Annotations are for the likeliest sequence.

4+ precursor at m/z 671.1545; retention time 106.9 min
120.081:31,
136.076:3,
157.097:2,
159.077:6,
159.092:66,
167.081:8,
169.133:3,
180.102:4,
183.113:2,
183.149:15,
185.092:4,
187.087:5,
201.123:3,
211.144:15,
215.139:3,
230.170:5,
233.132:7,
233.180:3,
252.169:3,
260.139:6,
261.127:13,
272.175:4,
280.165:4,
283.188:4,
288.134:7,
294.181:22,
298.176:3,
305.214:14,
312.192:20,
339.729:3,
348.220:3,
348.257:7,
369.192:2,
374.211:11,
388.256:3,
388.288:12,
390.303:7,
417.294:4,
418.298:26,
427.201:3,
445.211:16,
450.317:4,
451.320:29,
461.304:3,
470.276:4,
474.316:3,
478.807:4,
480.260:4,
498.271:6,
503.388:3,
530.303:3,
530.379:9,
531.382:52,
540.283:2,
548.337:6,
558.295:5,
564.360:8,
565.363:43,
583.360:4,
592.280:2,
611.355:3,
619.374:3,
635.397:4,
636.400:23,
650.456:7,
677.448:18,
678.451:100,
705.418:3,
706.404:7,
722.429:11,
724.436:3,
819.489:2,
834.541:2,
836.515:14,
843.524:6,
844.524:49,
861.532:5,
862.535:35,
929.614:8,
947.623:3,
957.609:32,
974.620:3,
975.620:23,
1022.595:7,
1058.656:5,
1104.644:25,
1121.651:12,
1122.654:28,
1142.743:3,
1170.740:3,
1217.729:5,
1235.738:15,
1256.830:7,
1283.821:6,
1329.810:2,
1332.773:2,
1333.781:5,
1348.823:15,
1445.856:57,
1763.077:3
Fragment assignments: 120.081 -> immonium F; 157.097 -> int(PS-CO); 159.077 -> int(SA); 159.092 -> immonium W; 167.081 -> int(PS-H2O); 183.113 -> int(SI-H2O); 183.149 -> int(LP-CO); 185.092 -> int(PS); 201.123 -> int(SI); 211.144 -> int(LP); 215.139 -> int(LT); 233.132 -> int(IM(ox)-CO); 260.139 -> int(TW-CO); 261.127 -> int(IM(ox)); 280.165 -> int(PSI-H2O); 283.188 -> y2++; 288.134 -> int(TW); 294.181 -> int(PLT-H2O); 298.176 -> int(PSI); 305.214 -> whole tag; 312.192 -> int(PLT); 374.211 -> int(IM(ox)L); 390.303 -> a1; 418.298 -> b1; 445.211 -> int(PSIM(ox)); 451.320 -> y1; 498.271 -> int(PLTW); 503.388 -> a2; 531.382 -> b2; 548.337 -> y2-NH3; 558.295 -> int(PSIM(ox)L); 565.363 -> y2; 611.355 -> int(PLTWL); 619.374 -> y3-NH3; 636.400 -> y3; 650.456 -> a3; 678.451 -> b3; 705.418 -> y4-H2O; 706.404 -> y4-NH3; 819.489 -> y5-NH3; 834.541 -> a5; 836.515 -> y5; 844.524 -> b5-H2O; 862.535 -> b5; 947.623 -> a6; 957.609 -> b6-H2O; 975.620 -> b6; 1022.595 -> y6; 1058.656 -> b7-CH4SO; 1104.644 -> b7-H2O; 1122.654 -> b7; 1217.729 -> b8-H2O; 1235.738 -> b8; 1333.781 -> y9; 1348.823 -> b9
Putative peptide: (tmtpro)-IIFPSIM(ox)LLPLTWLSANK(tmtpro)
Probability correct: 0.99
Mods: a TMTpro tag on the N-terminus, oxidation on M7 and a TMTpro tag on K18 | Monoisotopic mass: 2680.5887 Da | Precursor error: +0.1 ppm | Bond coverage: 13 of 17 | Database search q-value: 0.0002 | Neutral mass: 2680.589 Da

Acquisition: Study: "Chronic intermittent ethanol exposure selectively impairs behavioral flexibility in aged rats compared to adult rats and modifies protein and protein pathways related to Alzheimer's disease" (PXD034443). The sample material stems from Rattus norvegicus. Sample conditions: material: hippocampus; time: young adult (8 weeks old at start); tmt mix: ethanol gavage and water gavage rats; fraction: 17. The protein sample was treated with trypsin for digestion. Instrument of acquisition: Q Exactive HF.